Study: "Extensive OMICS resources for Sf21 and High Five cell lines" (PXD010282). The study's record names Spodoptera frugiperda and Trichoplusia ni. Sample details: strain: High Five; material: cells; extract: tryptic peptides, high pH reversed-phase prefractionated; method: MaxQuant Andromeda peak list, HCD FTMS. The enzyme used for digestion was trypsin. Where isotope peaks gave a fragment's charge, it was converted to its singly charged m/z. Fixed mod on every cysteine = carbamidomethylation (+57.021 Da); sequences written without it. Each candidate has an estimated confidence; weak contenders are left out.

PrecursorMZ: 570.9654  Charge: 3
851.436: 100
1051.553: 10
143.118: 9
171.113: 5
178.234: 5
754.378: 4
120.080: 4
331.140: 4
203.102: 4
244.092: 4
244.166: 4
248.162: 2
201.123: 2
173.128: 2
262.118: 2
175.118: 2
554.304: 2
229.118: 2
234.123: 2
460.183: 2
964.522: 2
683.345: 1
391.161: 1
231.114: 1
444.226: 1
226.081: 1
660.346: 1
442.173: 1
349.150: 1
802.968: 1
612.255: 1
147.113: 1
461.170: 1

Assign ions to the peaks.
120.08 → F immonium
143.12 → a2
171.11 → b2
173.13 → int. SI-28
175.12 → y1
201.12 → int. SI
226.08 → int. EN-18
229.12 → int. VE
234.12 → int. NF-28
244.09 → int. EN
262.12 → int. NF
331.14 → int. NFS-18
349.15 → int. NFS
391.16 → int. ENF
554.30 → y4
683.35 → y5
754.38 → y6
851.44 → y7
964.52 → y8
1051.55 → y9

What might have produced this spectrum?
GLVENFSIPAELHER (prob. 99%)